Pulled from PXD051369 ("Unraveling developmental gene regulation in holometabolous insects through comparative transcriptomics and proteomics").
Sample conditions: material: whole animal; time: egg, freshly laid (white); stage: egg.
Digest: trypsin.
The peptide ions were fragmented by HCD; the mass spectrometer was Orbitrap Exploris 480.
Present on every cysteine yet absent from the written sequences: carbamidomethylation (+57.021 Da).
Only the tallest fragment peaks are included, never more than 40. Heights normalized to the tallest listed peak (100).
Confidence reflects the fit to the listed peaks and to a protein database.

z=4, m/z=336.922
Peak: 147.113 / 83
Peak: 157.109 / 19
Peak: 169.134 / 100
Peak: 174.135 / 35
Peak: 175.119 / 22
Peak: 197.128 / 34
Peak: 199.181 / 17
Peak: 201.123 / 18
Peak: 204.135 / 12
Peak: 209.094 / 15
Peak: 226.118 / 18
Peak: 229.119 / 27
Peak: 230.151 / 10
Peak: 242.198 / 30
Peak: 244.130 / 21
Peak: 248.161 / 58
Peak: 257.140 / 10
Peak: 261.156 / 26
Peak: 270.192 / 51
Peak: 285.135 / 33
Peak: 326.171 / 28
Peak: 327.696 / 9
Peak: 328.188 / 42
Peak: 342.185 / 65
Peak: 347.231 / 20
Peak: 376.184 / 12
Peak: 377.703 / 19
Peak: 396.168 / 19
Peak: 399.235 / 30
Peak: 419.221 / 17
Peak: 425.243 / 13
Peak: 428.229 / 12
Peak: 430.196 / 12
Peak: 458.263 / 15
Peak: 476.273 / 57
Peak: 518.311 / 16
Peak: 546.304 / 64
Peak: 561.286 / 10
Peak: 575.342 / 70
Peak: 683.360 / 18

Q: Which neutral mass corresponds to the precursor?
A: A neutral mass of 1343.659 Da follows from (m/z − 1.00728) × 4.

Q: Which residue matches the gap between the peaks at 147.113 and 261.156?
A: Between the peaks lies a gap of 114.043, matching asparagine (N), for which the residue mass is 114.043.

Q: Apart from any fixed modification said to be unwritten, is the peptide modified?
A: Modifications to report: none.

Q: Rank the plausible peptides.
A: {"RLEFHATNDNK": 0.99}

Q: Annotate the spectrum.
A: 147.113 y1, 242.198 a2, 244.130 y2-NH3, 261.156 y2, 270.192 b2, 342.185 b5++, 376.184 y3, 377.703 b6++, 399.235 b3, 419.221 b7-H2O++, 428.229 b7++, 518.311 a4, 546.304 b4, 683.360 b5

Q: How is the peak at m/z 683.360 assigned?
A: The identity of the m/z 683.360 peak is b5: the first 5 residues (RLEFH), charge 1+.

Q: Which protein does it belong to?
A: Apolipophorins (A0A8R2AHC4), residues 1965 to 1975 (not unique: other genes encoding it, 3).

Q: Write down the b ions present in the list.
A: b2, b3, b4, b5, b6 and b7.

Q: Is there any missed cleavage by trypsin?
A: Cleavage was missed after R1, for a total of 1.